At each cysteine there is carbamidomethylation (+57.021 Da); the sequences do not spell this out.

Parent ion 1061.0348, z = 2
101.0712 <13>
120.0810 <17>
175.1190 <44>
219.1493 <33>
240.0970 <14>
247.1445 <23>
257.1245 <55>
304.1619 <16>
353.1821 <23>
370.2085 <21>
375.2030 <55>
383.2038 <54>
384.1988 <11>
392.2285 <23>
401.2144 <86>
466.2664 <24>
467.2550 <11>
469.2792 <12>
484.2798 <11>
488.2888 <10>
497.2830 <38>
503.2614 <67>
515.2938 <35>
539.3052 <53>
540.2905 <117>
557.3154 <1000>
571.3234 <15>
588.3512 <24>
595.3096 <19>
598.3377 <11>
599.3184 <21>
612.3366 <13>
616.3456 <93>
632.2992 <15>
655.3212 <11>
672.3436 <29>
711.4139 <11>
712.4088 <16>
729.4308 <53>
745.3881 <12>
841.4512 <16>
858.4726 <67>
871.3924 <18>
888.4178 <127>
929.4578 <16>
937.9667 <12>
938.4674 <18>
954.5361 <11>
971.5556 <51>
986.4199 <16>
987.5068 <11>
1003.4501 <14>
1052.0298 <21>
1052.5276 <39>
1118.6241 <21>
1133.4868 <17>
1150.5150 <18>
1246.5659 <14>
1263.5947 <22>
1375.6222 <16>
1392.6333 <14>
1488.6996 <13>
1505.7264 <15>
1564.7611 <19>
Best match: FVQQLLELFDSEDPRER, 99%
Modifications: none; Formula: C94H145N25O31; Monoisotopic mass: 2120.0538 Da; Error: +0.6 ppm; Matched intensity: 88%; Bonds covered: 14 of 16; Precursor neutral mass: 2120.055 Da; Residues the ladder does not order: S11-E12, P14-R15
Peaks accounted for: [(175.1190, "y1"), (304.1619, "y2"), (557.3154, "y4"), (672.3436, "y5"), (888.4178, "y7"), (1003.4501, "y8"), (1150.5150, "y9"), (1263.5947, "y10"), (632.2992, "y10^2+"), (1392.6333, "y11"), (1505.7264, "y12"), (937.9667, "y15^2+"), (987.5068, "y16^2+"), (247.1445, "b2"), (375.2030, "b3"), (503.2614, "b4"), (616.3456, "b5"), (729.4308, "b6"), (858.4726, "b7"), (971.5556, "b8"), (1118.6241, "b9"), (1564.7611, "b13"), (539.3052, "y4-H2O"), (540.2905, "y4-NH3"), (655.3212, "y5-NH3"), (871.3924, "y7-NH3"), (986.4199, "y8-NH3"), (1133.4868, "y9-NH3"), (1246.5659, "y10-NH3"), (1375.6222, "y11-NH3"), (1488.6996, "y12-NH3"), (929.4578, "y15-NH3^2+"), (598.3377, "b5-H2O"), (599.3184, "b5-NH3"), (711.4139, "b6-H2O"), (712.4088, "b6-NH3"), (841.4512, "b7-NH3"), (954.5361, "b8-NH3"), (219.1493, "a2"), (588.3512, "a5"), (1052.0298, "p-H2O^2+"), (1052.5276, "p-NH3^2+"), (257.1245, "int(QQ)"), (370.2085, "int(QQL)"), (383.2038, "int(PRE)"), (469.2792, "int(VQQL)"), (484.2798, "int(QLLE)"), (101.0712, "Imm-Q"), (120.0810, "Imm-F"), (938.4674, "y15^2+ isotope")]

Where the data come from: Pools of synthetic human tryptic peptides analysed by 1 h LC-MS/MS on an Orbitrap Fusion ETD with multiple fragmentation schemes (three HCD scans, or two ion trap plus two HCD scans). Conditions of this sample: run type: standard. Note that fragmentation was by HCD. The peptides are synthetic standards.